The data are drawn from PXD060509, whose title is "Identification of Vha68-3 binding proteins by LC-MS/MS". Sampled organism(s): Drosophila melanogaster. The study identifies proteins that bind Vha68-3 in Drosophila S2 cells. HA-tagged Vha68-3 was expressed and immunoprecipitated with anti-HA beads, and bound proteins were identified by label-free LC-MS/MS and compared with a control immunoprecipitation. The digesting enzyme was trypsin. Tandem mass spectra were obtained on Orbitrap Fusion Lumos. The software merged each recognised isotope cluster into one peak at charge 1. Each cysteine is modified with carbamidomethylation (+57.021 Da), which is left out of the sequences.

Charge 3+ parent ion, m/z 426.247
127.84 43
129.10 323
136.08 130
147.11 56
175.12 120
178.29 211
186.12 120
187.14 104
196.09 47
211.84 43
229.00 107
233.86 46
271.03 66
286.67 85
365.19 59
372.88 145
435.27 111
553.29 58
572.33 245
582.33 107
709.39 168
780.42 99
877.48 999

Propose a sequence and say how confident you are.
ITGKPAHHFIR 0.99

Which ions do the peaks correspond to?
y7 877.48, y4 572.33, y5 709.39, GK internal 186.12, y1 175.12, y3 435.27, y10²⁺ 582.33, a2 187.14, y6 780.42, y4²⁺ 286.67

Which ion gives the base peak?
The ion y7 gives the peak at m/z 877.48; it corresponds to the last 7 residues (PAHHFIR), charge 1+.

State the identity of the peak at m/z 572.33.
For m/z 572.33, the assignment is y4: the last 4 residues (HFIR), charge 1+.

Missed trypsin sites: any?
Zero missed sites.